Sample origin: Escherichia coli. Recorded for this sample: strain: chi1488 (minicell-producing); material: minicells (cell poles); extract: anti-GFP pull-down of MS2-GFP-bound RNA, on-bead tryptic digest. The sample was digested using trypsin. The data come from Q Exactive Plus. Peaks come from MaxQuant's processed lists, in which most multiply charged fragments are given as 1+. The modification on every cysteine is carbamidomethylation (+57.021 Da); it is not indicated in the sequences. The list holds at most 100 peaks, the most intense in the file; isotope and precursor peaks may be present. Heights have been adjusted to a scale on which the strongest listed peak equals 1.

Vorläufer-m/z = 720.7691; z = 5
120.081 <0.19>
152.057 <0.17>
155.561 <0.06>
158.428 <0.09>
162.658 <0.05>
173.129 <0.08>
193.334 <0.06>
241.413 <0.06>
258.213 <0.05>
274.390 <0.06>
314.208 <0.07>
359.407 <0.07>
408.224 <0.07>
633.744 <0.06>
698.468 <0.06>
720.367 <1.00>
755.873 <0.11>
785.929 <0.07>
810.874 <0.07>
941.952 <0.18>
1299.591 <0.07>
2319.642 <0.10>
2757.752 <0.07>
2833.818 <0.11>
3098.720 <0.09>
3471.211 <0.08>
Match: SILIDKNTKVICQGFTGSQGTFHSEQAIAYGTK (0.60); else none of these (0.40)
Matched peaks: immonium F = 120.081, a2 = 173.129, b3 = 314.208, b14++ = 785.929, y15-NH3++ = 810.874, y18++ = 941.952